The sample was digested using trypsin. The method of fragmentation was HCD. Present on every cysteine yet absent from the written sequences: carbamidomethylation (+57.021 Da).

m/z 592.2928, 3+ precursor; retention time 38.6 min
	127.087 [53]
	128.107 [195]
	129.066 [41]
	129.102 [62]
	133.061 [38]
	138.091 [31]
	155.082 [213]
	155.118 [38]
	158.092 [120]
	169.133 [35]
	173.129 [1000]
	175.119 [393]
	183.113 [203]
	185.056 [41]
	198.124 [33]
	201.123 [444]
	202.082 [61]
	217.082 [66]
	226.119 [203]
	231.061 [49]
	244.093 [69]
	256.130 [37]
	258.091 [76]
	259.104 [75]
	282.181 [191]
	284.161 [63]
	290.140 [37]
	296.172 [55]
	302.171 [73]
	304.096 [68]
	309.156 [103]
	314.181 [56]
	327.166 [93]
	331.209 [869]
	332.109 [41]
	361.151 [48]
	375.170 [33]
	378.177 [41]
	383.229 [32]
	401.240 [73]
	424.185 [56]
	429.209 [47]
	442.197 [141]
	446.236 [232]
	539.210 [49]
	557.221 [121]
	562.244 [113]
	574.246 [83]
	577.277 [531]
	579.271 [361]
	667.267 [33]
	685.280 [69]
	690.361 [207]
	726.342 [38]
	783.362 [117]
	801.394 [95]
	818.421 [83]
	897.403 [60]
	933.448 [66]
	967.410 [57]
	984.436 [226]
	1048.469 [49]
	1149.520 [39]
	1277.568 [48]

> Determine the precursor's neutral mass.
The value is 1773.857 Da, the product of (m/z − 1.00728) and 3.

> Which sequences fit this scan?
VTVTPGATDDQIMDGVR, 0.99

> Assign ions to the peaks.
175.119 y1
331.209 y3
446.236 y4
577.277 y5
690.361 y6
818.421 y7
933.448 y8
1048.469 y9
1149.520 y10
201.123 b2
401.240 b4
158.092 y1-NH3
314.181 y3-NH3
429.209 y4-NH3
801.394 y7-NH3
183.113 b2-H2O
282.181 b3-H2O
383.229 b4-H2O
173.129 a2
127.087 internal-PG-CO
129.066 internal-GA
155.082 internal-PG
217.082 internal-TD
226.119 internal-PGA
231.061 internal-DD
244.093 internal-DQ
256.130 internal-TPG
284.161 internal-TVT-H2O
302.171 internal-TVT
304.096 internal-MDG
327.166 internal-TPGA
332.109 internal-TDD
442.197 internal-PGATD
557.221 internal-PGATDD
Looks chimeric with: SISNGFPCFR, 2+, precursor 592.78. Ions: y4 579.271, y5 726.342, y6 783.362, y7 897.403, y8 984.436